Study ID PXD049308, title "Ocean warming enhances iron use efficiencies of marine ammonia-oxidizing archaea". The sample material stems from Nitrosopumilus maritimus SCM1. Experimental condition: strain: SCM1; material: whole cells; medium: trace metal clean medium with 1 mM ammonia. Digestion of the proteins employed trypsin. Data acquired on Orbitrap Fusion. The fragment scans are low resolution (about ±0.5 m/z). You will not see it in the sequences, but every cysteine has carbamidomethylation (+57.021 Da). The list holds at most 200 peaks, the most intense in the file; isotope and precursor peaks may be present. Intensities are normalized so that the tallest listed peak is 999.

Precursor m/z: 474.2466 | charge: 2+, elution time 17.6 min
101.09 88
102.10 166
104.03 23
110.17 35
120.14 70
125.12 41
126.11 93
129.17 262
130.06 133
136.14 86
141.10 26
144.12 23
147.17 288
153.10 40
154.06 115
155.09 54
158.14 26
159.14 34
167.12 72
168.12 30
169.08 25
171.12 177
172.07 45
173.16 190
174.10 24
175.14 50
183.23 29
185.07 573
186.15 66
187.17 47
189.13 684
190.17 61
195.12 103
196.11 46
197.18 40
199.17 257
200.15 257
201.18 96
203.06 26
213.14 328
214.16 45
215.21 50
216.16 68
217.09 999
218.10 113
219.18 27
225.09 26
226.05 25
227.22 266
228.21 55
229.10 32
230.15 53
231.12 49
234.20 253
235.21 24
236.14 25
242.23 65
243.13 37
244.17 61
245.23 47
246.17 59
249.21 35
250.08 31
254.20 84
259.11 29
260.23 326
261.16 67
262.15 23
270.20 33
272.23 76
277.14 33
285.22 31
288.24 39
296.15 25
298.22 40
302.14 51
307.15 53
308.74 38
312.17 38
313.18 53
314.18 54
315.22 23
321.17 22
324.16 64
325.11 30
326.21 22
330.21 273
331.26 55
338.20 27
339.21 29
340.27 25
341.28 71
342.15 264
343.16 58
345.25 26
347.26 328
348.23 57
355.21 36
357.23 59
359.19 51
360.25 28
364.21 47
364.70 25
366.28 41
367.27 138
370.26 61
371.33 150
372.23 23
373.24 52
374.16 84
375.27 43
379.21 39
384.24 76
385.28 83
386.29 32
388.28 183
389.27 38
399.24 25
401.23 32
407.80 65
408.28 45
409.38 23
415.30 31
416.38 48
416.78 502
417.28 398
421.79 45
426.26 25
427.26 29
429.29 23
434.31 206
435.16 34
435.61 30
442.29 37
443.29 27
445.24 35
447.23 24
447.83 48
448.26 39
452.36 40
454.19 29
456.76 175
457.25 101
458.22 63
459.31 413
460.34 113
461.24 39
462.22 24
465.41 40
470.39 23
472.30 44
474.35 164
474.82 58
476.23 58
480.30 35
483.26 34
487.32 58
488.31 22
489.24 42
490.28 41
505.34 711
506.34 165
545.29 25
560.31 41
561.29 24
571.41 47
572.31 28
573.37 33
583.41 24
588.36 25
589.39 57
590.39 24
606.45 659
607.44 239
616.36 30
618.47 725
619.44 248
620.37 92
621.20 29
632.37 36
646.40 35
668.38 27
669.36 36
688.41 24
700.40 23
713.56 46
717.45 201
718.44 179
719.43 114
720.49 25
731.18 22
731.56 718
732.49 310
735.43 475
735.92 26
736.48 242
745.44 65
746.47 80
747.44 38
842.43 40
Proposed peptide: DPEFAQLK, 0.99
Mods: none
Calculated mass: 946.4760 Da
Error: +2.8 ppm
Share of listed intensity explained: 26%
Bond coverage: 7 of 7
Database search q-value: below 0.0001
Protein: Uncharacterized protein (Nmar_0067, A9A558)
Neutral mass: 946.479 Da
Order taken from the database: none
What each peak is:
  120.14 Imm-F
  129.17 y1-H2O
  147.17 y1
  185.07 a2
  195.12 b2-H2O
  213.14 b2
  260.23 y2
  314.18 a3
  324.16 b3-H2O
  342.15 b3
  388.28 y3
  389.27 y3 M+1
  416.78 y7++
  459.31 y4
  460.34 y4 M+1
  489.24 b4
  560.31 b5
  606.45 y5
  607.44 y5 M+1
  688.41 b6
  717.45 y6-H2O
  735.43 y6